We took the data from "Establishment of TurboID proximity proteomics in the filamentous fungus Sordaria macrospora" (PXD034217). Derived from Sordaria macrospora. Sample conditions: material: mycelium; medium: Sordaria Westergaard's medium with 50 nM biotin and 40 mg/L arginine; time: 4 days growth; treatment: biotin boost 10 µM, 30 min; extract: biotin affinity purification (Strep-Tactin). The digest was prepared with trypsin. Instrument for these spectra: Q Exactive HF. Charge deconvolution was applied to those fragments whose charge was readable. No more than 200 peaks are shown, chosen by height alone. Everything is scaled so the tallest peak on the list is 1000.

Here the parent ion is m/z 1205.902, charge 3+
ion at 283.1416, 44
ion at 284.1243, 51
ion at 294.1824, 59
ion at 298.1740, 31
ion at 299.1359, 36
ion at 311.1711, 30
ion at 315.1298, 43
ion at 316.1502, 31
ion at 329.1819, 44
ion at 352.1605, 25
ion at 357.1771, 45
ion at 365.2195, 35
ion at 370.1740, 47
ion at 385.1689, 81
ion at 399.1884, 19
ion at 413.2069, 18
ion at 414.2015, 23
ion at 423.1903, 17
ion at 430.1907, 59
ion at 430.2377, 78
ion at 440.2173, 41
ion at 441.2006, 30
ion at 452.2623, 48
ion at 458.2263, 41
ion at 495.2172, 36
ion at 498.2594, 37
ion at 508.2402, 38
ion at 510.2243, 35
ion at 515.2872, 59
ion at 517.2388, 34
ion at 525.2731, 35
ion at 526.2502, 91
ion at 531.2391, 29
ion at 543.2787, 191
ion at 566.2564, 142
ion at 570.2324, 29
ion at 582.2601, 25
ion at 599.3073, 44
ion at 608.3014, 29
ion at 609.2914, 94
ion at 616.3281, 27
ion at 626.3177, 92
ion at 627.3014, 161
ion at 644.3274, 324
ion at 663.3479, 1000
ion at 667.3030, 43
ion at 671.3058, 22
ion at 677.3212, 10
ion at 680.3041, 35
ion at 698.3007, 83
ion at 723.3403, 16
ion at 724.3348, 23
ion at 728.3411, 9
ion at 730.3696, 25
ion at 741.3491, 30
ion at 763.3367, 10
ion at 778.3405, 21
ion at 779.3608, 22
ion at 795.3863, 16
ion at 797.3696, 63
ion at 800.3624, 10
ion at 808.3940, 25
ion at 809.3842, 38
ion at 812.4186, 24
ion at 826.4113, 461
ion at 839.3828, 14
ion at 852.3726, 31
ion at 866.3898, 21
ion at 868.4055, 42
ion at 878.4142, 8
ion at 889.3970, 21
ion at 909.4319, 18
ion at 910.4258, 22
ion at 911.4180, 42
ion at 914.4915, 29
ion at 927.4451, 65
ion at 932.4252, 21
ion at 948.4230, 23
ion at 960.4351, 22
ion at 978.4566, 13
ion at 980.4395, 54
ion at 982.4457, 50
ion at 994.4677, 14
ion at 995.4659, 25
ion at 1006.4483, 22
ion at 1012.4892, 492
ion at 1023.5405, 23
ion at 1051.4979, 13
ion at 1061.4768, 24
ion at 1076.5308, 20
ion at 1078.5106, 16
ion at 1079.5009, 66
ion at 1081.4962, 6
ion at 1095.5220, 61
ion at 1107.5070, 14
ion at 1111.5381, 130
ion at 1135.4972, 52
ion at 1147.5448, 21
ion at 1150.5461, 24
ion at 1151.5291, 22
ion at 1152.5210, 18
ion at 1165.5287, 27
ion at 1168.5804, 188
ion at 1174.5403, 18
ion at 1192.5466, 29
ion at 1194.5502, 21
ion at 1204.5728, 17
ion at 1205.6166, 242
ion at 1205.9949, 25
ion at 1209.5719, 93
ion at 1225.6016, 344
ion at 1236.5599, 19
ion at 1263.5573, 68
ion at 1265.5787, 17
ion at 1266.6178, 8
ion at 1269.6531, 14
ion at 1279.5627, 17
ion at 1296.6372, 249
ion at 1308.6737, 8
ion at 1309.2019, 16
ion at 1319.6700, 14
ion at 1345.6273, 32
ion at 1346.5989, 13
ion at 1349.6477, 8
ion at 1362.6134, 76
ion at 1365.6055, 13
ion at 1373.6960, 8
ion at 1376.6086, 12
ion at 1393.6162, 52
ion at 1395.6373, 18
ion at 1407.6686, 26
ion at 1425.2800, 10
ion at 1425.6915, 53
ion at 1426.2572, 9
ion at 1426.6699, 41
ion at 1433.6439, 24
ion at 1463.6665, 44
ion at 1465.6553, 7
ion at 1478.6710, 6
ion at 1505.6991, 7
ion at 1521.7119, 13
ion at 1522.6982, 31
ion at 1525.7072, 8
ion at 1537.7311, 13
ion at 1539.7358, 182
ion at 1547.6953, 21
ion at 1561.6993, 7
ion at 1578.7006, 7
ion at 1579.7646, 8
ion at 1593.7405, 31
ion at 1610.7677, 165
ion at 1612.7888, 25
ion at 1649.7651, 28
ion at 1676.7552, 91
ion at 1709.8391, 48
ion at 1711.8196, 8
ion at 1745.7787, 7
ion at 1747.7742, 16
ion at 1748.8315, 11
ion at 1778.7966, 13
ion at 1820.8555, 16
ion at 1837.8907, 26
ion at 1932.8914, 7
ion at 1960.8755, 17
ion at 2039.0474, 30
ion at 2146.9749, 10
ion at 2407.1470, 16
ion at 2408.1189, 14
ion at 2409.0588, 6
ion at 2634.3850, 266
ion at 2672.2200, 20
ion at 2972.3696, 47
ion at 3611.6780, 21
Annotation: int(PAN) at 283.14 | int(PAD) at 284.12 | y2 at 294.18 | int(PNS) at 299.14 | int(NIT-H2O) at 311.17 | int(ANE) at 315.13 | b3 at 316.15 | int(NIT) at 329.18 | int(ENI) at 357.18 | y3 at 365.22 | int(PNSA) at 370.17 | int(VANE) at 414.20 | b4 at 430.19 | int(PDS[Formyl]I) at 441.20 | int(ENIT) at 458.23 | int(PANPD) at 495.22 | a5 at 515.29 | int(PNSAF) at 517.24 | b5-H2O at 525.27 | b5-NH3 at 526.25 | b5 at 543.28 | int(PADPAN) at 566.26 | a6 at 616.33 | b6-H2O at 626.32 | b6-NH3 at 627.30 | b6 at 644.33 | y6 at 663.35 | int(PDS[Formyl]IEQ) at 698.30 | b8-NH3 at 795.39 | y15-NH3²⁺ at 797.37 | y7-H2O at 808.39 | y7-NH3 at 809.38 | b8 at 812.42 | y7 at 826.41 | b9-H2O at 909.43 | b9-NH3 at 910.43 | b9 at 927.45 | y8-H2O at 994.47 | y8-NH3 at 995.47 | y8 at 1012.49 | b11-NH3 at 1078.51 | b11 at 1095.52 | y10 at 1168.58 | b12-NH3 at 1192.55 | b12 at 1209.57 | y11 at 1225.60 | y12 at 1296.64 | y13-H2O at 1407.67 | y13 at 1425.69 | y14-H2O at 1521.71 | y14-NH3 at 1522.70 | y14 at 1539.74 | y30²⁺ at 1593.74 | y15 at 1610.77 | b16 at 1649.77 | y16 at 1709.84 | b17 at 1778.80 | y17-NH3 at 1820.86 | y17 at 1837.89 | y22 at 2407.15 | y25-NH3 at 2672.22 | y28 at 2972.37
Peptide: SVENITPADPANPDS[Formyl]IEQVANEAGGVWYPNSAFK
Probability: 85%
Modifications: formylation on S15; Chemical formula: C159H235N41O56; Calculated monoisotopic mass: 3614.6801 Da; Matched intensity: 64%; Bonds covered: 22 of 33; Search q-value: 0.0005; From protein: Biotin carboxylase (SMACR_09567, A0A8S8ZG96); Neutral mass: 3614.684 Da; Residues the ladder does not order: S1-E3, P7-A8, P10-A11, P13-I16, G25-V26, P29-S31, F33-K34